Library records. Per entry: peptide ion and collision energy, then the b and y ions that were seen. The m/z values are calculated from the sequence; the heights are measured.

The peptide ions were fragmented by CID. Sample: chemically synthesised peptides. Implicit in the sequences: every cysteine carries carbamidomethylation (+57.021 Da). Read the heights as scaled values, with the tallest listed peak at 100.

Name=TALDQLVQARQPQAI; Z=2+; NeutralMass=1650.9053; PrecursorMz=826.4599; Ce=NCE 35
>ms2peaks
(401.203 1) b4
(428.250 31) y4
(529.262 2) b5
(556.309 12) y5
(612.838 3) b11++
(626.362 2) y11++
(642.346 8) b6
(661.365 4) b12++
(683.875 3) y12++
(712.410 41) y6
(725.394 31) b13++
(740.418 6) y13++
(741.414 14) b7
(760.913 100) b14++
(783.447 27) y7
(869.473 9) b8
(911.506 35) y8
(940.510 21) b9
(1010.574 14) y9
(1096.611 32) b10
(1123.658 5) y10
(1224.670 73) b11
(1251.717 2) y11

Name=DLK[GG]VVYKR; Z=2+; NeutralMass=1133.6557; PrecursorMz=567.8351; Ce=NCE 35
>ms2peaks
(175.119 16) y1
(229.118 3) b2
(285.666 3) b4++
(303.214 13) y2
(335.200 4) b5++
(416.732 1) b6++
(453.780 97) y6++
(466.277 50) y3
(471.256 54) b3
(480.779 3) b7++
(510.322 71) y7++
(664.414 100) y5
(669.393 17) b5
(832.456 8) b6
(906.552 18) y6
(960.551 8) b7

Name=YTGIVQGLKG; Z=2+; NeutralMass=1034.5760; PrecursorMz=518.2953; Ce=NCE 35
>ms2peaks
(204.134 9) y2
(265.118 24) b2
(317.218 1) y3
(322.140 4) b3
(374.240 11) y4
(386.240 2) y8++
(435.224 16) b4
(436.764 4) y9++
(480.779 7) b9++
(502.298 24) y5
(534.292 8) b5
(601.367 41) y6
(662.351 10) b6
(714.451 6) y7
(719.372 8) b7
(771.472 100) y8
(832.456 23) b8
(872.520 9) y9

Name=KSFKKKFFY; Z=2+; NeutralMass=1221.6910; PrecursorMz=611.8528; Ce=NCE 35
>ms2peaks
(182.081 4) y1
(216.134 4) b2
(246.152 1) b4++
(310.200 5) b5++
(329.150 12) y2
(363.203 4) b3
(366.708 1) y5++
(374.247 2) b6++
(430.755 11) y6++
(447.782 18) b7++
(476.218 7) y3
(491.298 20) b4
(504.289 13) y7++
(521.316 95) b8++
(547.805 100) y8++
(604.313 8) y4
(619.393 10) b5
(732.408 19) y5
(747.488 13) b6
(860.503 11) y6
(894.556 12) b7
(1007.571 13) y7
(1041.624 5) b8
(1094.603 26) y8

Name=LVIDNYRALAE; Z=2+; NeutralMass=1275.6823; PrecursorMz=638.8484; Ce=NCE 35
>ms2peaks
(213.160 14) b2
(219.098 25) y2
(280.164 1) y5++
(326.244 4) b3
(332.182 2) y3
(403.219 9) y4
(418.717 2) y7++
(437.743 5) b7++
(441.271 6) b4
(473.261 19) b8++
(476.230 4) y8++
(529.803 36) b9++
(532.772 57) y9++
(555.314 10) b5
(559.320 20) y5
(565.322 88) b10++
(582.306 16) y10++
(718.377 7) b6
(722.383 12) y6
(836.426 17) y7
(874.478 25) b7
(945.515 17) b8
(951.453 37) y8
(1058.599 100) b9
(1064.537 69) y9
(1129.636 22) b10
(1163.605 2) y10

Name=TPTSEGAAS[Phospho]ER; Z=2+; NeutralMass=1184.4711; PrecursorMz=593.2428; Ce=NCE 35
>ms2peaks
(175.119 6) y1
(199.108 19) b2
(300.155 20) b3
(304.162 42) y2
(387.187 9) b4
(400.153 6) y7++
(443.669 44) y8++
(471.160 40) y3
(494.193 96) y9++
(516.230 100) b5
(542.197 46) y4
(573.251 84) b6
(613.234 12) y5
(644.289 17) b7
(670.256 71) y6
(715.326 19) b8
(799.298 17) y7
(882.324 2) b9
(886.330 25) y8
(987.378 28) y9
(1011.367 5) b10
(1084.431 2) y10

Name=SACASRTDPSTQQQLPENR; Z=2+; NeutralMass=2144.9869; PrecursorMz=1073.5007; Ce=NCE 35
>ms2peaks
(515.257 3) y4
(633.277 1) b6
(849.352 100) b8
(1033.437 12) b10
(1297.650 89) y11
(1513.724 1) y13
(1631.744 3) b15
(1857.840 2) b17

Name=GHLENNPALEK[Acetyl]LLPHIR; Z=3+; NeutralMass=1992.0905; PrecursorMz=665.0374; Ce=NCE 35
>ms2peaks
(195.088 5) b2
(261.661 4) y4++
(288.203 2) y2
(308.172 8) b3
(318.203 2) y5++
(381.680 2) b7++
(417.199 2) b8++
(425.262 3) y3
(437.214 4) b4
(459.798 2) y7++
(473.741 2) b9++
(522.315 100) y4
(524.319 4) y8++
(538.262 2) b10++
(551.257 5) b5
(580.861 6) y9++
(616.380 3) y10++
(623.315 23) b11++
(635.399 29) y5
(679.857 17) b12++
(721.928 5) y12++
(736.399 8) b13++
(748.483 17) y6
(762.353 1) b7
(778.949 9) y13++
(784.925 1) b14++
(833.390 7) b8
(843.470 34) y14++
(853.455 6) b15++
(900.012 84) y15++
(909.997 15) b16++
(918.588 7) y7
(946.474 5) b9
(1047.631 7) y8
(1075.517 3) b10
(1160.715 3) y9
(1245.622 2) b11
(1358.706 2) b12
(1471.790 2) b13

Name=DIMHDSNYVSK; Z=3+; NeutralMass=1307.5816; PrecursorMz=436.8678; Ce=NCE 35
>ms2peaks
(229.118 8) b2
(234.145 2) y2
(249.112 1) b4++
(333.213 7) y3
(407.163 7) b7++
(475.222 5) y8++
(488.695 3) b8++
(496.277 4) y4
(497.218 2) b4
(540.743 100) y9++
(581.745 1) b10++
(597.285 1) y10++
(813.320 2) b7

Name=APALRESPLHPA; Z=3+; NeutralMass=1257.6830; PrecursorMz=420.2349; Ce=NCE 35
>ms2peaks
(169.097 7) b2
(187.108 9) y2
(267.655 3) y5++
(363.201 3) b7++
(375.693 5) y7++
(411.727 10) b8++
(453.743 3) y8++
(510.285 5) y9++
(534.303 7) y5
(536.799 19) b10++
(545.804 100) y10++
(585.325 3) b11++
(594.330 26) y11++

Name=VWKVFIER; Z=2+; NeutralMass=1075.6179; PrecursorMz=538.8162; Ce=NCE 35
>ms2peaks
(175.119 4) y1
(286.155 42) b2
(304.162 5) y2
(396.242 58) y6++
(414.250 10) b3
(417.246 8) y3
(489.282 45) y7++
(513.318 34) b4
(564.314 75) y4
(660.387 4) b5
(663.382 100) y5
(773.471 5) b6
(791.477 97) y6
(902.513 4) b7
(977.557 2) y7

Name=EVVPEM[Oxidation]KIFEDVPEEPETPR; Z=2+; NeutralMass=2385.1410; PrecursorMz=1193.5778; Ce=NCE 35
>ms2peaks
(373.219 5) y3
(502.262 7) y4
(599.315 48) y5
(716.855 1) b12++
(728.357 18) y6
(843.423 2) y14++
(857.400 3) y7
(894.424 1) b15++
(916.940 10) y15++
(942.496 7) b8
(954.453 95) y8
(1007.472 6) b17++
(1029.988 100) y17++
(1053.521 65) y9
(1057.996 1) b18++
(1079.522 13) y18++
(1089.565 5) b9
(1106.522 23) b19++
(1129.057 2) y19++
(1168.548 20) y10
(1218.608 3) b10
(1297.591 9) y11
(1333.634 20) b11
(1432.703 13) b12
(1444.659 24) y12
(1557.743 11) y13
(1658.798 5) b14
(1685.838 3) y14
(1787.841 10) b15